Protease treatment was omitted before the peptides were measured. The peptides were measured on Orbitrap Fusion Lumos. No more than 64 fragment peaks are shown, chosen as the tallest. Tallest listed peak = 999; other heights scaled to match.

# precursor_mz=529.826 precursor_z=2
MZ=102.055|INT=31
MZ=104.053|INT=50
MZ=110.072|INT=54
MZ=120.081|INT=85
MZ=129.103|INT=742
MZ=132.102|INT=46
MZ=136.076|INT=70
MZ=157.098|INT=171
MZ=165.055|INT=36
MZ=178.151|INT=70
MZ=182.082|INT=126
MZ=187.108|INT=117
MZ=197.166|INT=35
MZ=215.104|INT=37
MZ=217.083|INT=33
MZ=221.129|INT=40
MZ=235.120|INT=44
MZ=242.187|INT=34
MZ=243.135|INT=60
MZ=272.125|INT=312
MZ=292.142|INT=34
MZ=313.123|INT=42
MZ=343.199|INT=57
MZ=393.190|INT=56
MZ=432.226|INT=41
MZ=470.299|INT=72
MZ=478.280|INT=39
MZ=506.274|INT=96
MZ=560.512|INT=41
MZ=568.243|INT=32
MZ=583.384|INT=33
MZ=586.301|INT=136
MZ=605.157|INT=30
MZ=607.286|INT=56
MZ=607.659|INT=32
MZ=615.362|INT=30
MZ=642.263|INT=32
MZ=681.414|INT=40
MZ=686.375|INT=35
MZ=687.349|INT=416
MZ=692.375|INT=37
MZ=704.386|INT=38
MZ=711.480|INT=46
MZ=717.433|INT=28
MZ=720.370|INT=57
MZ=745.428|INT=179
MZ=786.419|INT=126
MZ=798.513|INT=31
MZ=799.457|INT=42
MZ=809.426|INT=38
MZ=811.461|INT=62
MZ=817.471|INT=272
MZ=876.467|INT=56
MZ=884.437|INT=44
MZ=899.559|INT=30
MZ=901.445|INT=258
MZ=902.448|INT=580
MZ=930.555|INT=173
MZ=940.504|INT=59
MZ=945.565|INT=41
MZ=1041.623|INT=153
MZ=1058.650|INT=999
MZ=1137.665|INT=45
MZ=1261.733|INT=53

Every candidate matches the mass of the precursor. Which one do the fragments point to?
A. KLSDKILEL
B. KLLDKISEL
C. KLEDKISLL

Option B, KLLDKISEL.

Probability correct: 98%
Ion assignments:
mz,ion
102.055,E immonium
132.102,y1
242.187,b2
243.135,y2-H2O
470.299,b4
686.375,y6-H2O
704.386,y6
711.480,b6
798.513,b7
799.457,y7-H2O
817.471,y7
930.555,y8
1058.650,parent